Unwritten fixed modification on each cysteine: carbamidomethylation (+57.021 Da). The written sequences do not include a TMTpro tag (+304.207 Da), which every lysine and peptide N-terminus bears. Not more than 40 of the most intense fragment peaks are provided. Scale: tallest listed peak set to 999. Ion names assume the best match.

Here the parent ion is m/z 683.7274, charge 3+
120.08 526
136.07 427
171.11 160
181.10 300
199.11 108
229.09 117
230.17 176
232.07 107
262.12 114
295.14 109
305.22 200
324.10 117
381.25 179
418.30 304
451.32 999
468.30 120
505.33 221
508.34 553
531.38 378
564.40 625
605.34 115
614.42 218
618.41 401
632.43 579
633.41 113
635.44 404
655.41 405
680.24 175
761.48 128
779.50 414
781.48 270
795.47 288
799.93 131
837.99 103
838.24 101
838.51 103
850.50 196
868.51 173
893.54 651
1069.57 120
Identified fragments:
451.32	y1
564.40	y2
635.44	y3
795.47	y4
418.30	b1
531.38	b2
632.43	b3
779.50	b4
893.54	b5
618.41	y3-17
614.42	b3-18
761.48	b4-18
171.11	internal-PT-28
181.10	internal-PT-18
199.11	internal-PT
232.07	internal-CA
262.12	internal-FN
324.10	internal-YC
120.08	Imm-F
136.07	Imm-Y
Peptide call: LLTFNPTYCALK
Conf.: 99%
Modifications: only the fixed ones | Elemental formula: C83[13C]14H155N17[15N]4O24S | Monoisotopic mass: 2048.1626 Da | Source protein: Ubiquitin conjugation factor E4 A (UBE4A, Q14139) | Residues: 457-468 | Measured neutral mass: 2048.160 Da | Stretches of unproven order: P6-Y8

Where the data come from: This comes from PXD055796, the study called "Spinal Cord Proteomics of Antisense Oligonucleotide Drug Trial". Sampled organism(s): Homo sapiens. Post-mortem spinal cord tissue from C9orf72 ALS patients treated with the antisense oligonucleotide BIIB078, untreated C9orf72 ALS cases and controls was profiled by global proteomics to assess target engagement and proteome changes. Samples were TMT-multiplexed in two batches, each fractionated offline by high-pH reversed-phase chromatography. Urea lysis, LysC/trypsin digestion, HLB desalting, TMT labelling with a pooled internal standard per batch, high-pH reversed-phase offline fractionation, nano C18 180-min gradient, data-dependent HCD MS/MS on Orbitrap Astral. The sample: run type: fraction series; material: spinal cord tissue; extract: high-pH reversed-phase peptide fraction; fraction: 49. The sample was digested using trypsin. Fragmentation: HCD; instrument: Orbitrap Astral.